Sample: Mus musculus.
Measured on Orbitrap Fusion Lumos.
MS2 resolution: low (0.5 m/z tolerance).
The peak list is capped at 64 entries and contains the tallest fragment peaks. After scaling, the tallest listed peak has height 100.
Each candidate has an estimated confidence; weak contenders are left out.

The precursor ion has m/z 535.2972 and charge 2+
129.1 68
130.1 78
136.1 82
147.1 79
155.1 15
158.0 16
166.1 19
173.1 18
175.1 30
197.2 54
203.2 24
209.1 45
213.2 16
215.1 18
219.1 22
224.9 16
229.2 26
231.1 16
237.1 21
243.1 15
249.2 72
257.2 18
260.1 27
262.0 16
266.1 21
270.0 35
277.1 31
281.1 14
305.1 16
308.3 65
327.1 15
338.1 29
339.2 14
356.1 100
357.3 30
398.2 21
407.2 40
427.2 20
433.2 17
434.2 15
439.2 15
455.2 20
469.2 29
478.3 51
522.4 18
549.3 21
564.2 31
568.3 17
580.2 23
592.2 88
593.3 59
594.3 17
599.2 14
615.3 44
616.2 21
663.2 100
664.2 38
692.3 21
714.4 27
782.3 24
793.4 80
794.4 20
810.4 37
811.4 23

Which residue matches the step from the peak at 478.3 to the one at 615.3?
The residue matching the gap of 137.0 is histidine (H), residue mass 137.1.

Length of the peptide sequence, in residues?
Its length is 9 residues.

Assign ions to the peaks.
{"y1+ +K": 147.1, "y2+ +I": 260.1, "y3+ +F": 407.2, "y4+ +A": 478.3, "y5+ +H": 615.3, "y5++": 308.3, "y6+ +V": 714.4, "b2+ +[Ammonia-loss]-QL": 224.9, "b3+ +M": 356.1, "b4+ +V": 455.2, "b5+ +H": 592.2, "b6+ +A": 663.2, "b7+ +F": 810.4, "y1-H2O+": 129.1, "y2-NH3+": 243.1, "b3-H2O+": 338.1, "a2+": 197.2, "a4+": 427.2, "b3+ 13C": 357.3, "y5+ 13C": 616.2, "b6+ 13C": 664.2, "b7+ 13C": 811.4}

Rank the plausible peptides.
- [Ammonia-loss]-QLMVHAFIK (prob. 99%)

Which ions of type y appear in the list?
y1, y2, y3, y4, y5 and y6.

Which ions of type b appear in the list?
b2, b3, b4, b5, b6 and b7.

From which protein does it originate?
Dual specificity mitogen-activated protein kinase kinase 1 (Map2k1, P31938), residues 354 to 362.